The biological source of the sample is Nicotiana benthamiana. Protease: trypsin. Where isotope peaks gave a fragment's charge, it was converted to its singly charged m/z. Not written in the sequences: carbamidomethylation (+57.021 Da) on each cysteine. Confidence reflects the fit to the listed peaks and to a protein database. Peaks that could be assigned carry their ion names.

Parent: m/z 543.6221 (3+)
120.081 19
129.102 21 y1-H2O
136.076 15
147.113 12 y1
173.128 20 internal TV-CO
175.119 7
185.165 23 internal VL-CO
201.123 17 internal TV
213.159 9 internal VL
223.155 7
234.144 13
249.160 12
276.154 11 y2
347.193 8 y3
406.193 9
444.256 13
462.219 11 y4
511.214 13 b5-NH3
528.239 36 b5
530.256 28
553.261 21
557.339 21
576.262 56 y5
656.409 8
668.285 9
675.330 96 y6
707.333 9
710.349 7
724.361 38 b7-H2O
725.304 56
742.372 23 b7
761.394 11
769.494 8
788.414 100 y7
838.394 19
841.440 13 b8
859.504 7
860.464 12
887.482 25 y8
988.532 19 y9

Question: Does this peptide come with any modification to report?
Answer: No, none.

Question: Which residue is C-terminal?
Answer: That is lysine (K).

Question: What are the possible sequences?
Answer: IGNNEITVLVNDAEK
Confidence: very strong

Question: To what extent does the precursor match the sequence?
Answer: The mass error is +1.7 ppm, as the calculated m/z is 543.6212.